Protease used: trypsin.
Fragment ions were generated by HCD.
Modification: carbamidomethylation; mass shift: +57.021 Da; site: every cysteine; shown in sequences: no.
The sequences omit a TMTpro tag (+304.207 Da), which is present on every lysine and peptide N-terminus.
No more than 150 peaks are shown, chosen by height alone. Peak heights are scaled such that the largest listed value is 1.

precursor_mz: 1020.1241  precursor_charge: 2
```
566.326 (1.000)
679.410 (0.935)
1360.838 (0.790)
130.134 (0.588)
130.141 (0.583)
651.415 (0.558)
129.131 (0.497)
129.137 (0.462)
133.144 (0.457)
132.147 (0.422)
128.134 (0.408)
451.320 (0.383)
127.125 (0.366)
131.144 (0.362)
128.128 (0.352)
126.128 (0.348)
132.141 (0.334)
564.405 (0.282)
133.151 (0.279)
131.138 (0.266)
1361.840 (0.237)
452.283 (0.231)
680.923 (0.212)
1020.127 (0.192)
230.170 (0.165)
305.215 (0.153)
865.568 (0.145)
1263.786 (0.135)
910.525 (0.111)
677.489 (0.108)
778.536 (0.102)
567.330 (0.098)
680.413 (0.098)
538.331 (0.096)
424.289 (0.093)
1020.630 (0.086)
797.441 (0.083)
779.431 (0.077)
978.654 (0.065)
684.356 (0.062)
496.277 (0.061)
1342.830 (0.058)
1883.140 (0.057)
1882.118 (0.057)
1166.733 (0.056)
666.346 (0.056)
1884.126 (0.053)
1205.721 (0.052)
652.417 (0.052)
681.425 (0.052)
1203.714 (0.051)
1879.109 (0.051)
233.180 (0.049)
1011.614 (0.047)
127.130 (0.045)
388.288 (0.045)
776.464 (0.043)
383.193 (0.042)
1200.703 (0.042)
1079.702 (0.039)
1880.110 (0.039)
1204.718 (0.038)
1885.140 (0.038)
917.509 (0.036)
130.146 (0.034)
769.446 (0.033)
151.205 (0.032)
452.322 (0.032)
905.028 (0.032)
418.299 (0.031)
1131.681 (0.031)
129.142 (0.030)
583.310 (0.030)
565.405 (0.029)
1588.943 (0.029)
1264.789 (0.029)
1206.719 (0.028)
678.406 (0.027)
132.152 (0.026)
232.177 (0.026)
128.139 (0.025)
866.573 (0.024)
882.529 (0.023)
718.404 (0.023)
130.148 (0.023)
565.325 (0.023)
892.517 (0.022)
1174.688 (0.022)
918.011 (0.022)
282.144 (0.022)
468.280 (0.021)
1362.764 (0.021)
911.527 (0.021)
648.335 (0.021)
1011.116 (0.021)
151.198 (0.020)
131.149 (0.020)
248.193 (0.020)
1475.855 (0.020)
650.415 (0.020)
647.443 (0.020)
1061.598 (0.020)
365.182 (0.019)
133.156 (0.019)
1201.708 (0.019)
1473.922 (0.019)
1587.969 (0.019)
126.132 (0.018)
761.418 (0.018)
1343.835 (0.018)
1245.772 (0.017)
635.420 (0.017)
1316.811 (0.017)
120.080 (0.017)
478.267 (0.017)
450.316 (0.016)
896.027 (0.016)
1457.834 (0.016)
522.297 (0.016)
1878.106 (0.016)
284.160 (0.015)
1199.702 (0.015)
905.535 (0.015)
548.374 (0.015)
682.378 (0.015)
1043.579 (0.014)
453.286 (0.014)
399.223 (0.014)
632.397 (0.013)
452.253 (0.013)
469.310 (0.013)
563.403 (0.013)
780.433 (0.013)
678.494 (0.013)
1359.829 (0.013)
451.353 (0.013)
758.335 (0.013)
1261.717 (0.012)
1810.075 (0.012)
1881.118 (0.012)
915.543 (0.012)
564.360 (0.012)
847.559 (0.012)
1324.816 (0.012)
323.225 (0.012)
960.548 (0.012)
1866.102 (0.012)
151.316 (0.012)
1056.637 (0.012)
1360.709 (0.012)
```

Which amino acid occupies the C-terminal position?
Lysine, K.

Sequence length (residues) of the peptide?
Length: 13 residues.

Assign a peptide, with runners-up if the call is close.
FNIPPSTLSTILK
Assignment confidence: secure

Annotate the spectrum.
120.080: imm F, 126.128: reporter ion, 126.132: reporter ion, 127.125: reporter ion, 127.130: reporter ion, 128.128: reporter ion, 128.134: reporter ion, 128.139: reporter ion, 129.131: reporter ion, 129.137: reporter ion, 129.142: reporter ion, 130.134: reporter ion, 130.141: reporter ion, 130.146: reporter ion, 130.148: reporter ion, 131.138: reporter ion, 131.144: reporter ion, 131.149: reporter ion, 132.141: reporter ion, 132.147: reporter ion, 132.152: reporter ion, 133.144: reporter ion, 133.151: reporter ion, 133.156: reporter ion, 282.144: int PPS, 305.215: cleaved tag, 383.193: int PPST, 399.223: int PSTL, 424.289: a1+, 451.320: y1+, 452.283: b1+, 453.286: b1+ iso1, 496.277: int PPSTL, 538.331: a2+, 564.405: y2+, 565.405: y2+ iso1, 566.326: b2+, 567.330: b2+ iso1, 583.310: int PPSTLS, 632.397: y9++, 651.415: a3+, 652.417: a3+ iso1, 677.489: y3+, 678.494: y3+ iso1, 679.410: b3+, 680.413: b3+ iso1, 680.923: y10++, 681.425: y10++ iso1, 776.464: b4+, 778.536: y4+, 847.559: y5-H2O+, 865.568: y5+, 866.573: y5+ iso1, 960.548: b6+, 978.654: y6+, 1011.116: precursor-H2O++, 1011.614: precursor-NH3++, 1020.127: precursor++, 1020.630: precursor++ iso1, 1043.579: b7-H2O+, 1061.598: b7+, 1079.702: y7+, 1166.733: y8+, 1174.688: b8+, 1245.772: y9-H2O+, 1261.717: b9+, 1263.786: y9+, 1264.789: y9+ iso1, 1342.830: y10-H2O+, 1343.835: y10-H2O+ iso1, 1360.838: y10+, 1361.840: y10+ iso1, 1362.764: b10+, 1457.834: b11-H2O+, 1473.922: y11+, 1475.855: b11+, 1587.969: y12+, 1588.943: b12+

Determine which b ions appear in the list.
b1, b2, b3, b4, b6, b7, b8, b9, b10, b11 and b12.

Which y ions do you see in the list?
y1, y2, y3, y4, y5, y6, y7, y8, y9, y10, y11 and y12.